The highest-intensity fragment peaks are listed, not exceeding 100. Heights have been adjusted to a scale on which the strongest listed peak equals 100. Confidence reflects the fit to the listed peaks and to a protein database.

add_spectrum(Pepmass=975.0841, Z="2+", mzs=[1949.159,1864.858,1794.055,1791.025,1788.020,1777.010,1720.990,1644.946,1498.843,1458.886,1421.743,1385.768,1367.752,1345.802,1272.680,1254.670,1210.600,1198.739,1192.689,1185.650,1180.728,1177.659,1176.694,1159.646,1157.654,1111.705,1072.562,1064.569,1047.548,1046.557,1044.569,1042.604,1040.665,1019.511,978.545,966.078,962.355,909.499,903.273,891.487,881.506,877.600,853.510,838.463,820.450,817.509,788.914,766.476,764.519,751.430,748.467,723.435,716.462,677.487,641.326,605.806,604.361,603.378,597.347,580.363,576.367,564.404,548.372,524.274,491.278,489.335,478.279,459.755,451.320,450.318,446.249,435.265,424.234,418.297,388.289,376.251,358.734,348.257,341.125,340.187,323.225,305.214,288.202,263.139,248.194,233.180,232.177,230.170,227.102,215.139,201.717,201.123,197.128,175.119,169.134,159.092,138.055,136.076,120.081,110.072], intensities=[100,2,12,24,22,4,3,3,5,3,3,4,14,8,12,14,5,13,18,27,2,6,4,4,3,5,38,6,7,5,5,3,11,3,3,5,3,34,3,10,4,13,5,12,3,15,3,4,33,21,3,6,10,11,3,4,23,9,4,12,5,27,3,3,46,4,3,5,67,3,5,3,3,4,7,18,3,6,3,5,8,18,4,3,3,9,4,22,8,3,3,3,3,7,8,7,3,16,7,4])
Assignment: [TMTpro]-ADIFSAYISLLK[TMTpro]
Certainty: confident
Modifications: a TMTpro tag on the N-terminus and a TMTpro tag on K12; Chemical formula: C80[13C]14H151N15[15N]4O24; Share of listed intensity explained: 64%; Protein: Cullin-associated NEDD8-dissociated protein 1-like (LOC103051252, A0A9F5MQ10); Position in protein: 393-404; Measured neutral mass: 1948.154 Da
Peaks accounted for: 120.08 -> imm(F), 136.08 -> imm(Y), 201.12 -> internal-IS, 305.21 -> intact tag, 348.26 -> a1+, 376.25 -> b1+, 451.32 -> y1+, 491.28 -> b2+, 564.40 -> y2+, 576.37 -> a3+, 604.36 -> b3+, 677.49 -> y3+, 723.44 -> a4+, 751.43 -> b4+, 764.52 -> y4+, 820.45 -> b5-H2O+, 838.46 -> b5+, 877.60 -> y5+, 881.51 -> a6+, 891.49 -> b6-H2O+, 909.50 -> b6+, 966.08 -> precursor-H2O++, 1040.67 -> y6+, 1044.57 -> a7+, 1072.56 -> b7+, 1111.71 -> y7+, 1157.65 -> a8+, 1180.73 -> y8-H2O+, 1185.65 -> b8+, 1198.74 -> y8+, 1254.67 -> b9-H2O+, 1272.68 -> b9+, 1345.80 -> y9+, 1367.75 -> b10-H2O+, 1385.77 -> b10+, 1458.89 -> y10+, 1498.84 -> b11+, 1949.16 -> precursor+

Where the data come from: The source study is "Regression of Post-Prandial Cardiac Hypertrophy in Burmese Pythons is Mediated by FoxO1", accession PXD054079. The sample originates from Python bivittatus. Sample details: material: heart ventricle tissue; mixed: pooled feeding timepoints (TMT multiplex). Enzyme used for proteolysis: trypsin. The data come from Q Exactive HF-X. Peaks come from MaxQuant's processed lists, in which most multiply charged fragments are given as 1+.